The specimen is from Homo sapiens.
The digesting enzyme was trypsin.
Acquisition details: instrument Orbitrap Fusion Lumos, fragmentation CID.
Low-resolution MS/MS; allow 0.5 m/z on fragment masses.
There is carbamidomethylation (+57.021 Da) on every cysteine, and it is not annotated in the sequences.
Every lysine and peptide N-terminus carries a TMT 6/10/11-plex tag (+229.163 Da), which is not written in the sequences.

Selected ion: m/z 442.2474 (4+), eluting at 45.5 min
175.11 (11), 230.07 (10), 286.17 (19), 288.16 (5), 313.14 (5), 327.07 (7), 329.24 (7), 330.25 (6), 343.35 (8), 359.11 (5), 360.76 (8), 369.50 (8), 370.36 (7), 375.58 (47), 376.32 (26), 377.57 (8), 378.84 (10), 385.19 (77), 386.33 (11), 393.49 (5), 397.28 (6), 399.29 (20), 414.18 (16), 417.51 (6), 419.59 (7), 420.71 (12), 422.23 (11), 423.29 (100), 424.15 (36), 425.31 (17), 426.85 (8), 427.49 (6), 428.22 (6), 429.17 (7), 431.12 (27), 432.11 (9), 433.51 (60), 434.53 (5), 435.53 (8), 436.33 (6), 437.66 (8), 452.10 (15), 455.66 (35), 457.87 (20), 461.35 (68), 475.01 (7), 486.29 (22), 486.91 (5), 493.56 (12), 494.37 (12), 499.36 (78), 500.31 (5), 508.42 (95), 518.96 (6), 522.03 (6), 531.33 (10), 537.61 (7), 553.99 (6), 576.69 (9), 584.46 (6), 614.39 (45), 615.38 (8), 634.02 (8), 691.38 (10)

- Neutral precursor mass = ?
  Take the m/z, subtract 1.00728, multiply what remains by 4, and you get 1764.960 Da.

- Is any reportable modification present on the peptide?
  Modifications to report: none.

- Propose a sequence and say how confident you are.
  RCLALATHDNPLR
ID confidence: 99%
Runners-up: -

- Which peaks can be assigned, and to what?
  y1 at 175.11; y2 at 288.16; y6^2 at 376.32; y3 or b8^3 at 385.19; b5^2 at 422.23; b9^3 at 423.29; y7^2 at 426.85; b6^2 at 457.87; b10^3 or y12^3 at 461.35; y4 at 499.36; y4 isotope at 500.31; b7^2 at 508.42; y9^2 at 518.96; y5 at 614.39; y5 isotope at 615.38

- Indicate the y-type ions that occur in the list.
  y1, y2, y4, y5, y6, y7 and y9.

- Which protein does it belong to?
  Sarcoplasmic/endoplasmic reticulum calcium ATPase 2 (ATP2A2, P16615), residues 559 to 571.